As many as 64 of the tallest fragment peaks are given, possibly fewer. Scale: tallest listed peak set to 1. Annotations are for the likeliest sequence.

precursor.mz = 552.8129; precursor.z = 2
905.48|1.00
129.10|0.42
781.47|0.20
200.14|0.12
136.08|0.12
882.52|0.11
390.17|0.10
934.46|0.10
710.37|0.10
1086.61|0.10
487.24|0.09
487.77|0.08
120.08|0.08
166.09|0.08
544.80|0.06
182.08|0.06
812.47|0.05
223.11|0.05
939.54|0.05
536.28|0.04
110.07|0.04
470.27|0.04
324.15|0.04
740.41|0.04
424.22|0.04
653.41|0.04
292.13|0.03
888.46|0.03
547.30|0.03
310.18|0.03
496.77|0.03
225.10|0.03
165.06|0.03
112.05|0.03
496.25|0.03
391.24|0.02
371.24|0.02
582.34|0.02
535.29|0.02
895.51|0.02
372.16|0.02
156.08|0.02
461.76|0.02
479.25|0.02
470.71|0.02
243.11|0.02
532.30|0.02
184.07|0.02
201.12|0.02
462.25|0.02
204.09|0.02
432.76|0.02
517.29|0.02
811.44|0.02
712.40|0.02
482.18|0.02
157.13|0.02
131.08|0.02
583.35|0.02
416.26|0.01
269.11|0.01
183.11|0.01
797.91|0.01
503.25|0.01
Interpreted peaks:
- y1 +F, 166.09
- y2 +G, 223.11
- y3 +T, 324.15
- y8, 905.48
- y9 2+ +K, 517.29
- b2 +AK, 200.14
- b6, 653.41
- b7 +Q, 781.47
- b7 2+, 391.24
- b8 +T, 882.52
- b9 +G, 939.54
- b9 2+, 470.27
- y8-NH3, 888.46
- b2-NH3, 183.11
- b8-H2O 2+, 432.76
- b9-NH3 2+, 461.76
- int. SL, 201.12
- int. PRSLQ, 582.34
- imm F, 120.08
Candidate sequences:
  AKPRSLQTGF (confidence 99%)
Mass error: +2.3 ppm; Intensity explained: 49%; Cleavages seen: 6 of 9; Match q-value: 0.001; Source protein: RNA-binding protein 38 (RBM38, Q9H0Z9); Protein's organism: Homo sapiens; Measured neutral mass: 1103.611 Da; Residues whose order the peaks leave open: P3-L6

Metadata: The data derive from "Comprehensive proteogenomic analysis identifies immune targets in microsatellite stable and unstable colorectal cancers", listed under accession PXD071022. Biological source: Homo sapiens. Conditions of this sample: material: primary tumor tissue (colon); clinical group: colorectal adenocarcinoma; extract: HLA class I peptides (W6/32 immunoprecipitation). Was there a digestion step? No, the peptides were measured without protease treatment. Data were collected on Orbitrap Ascend.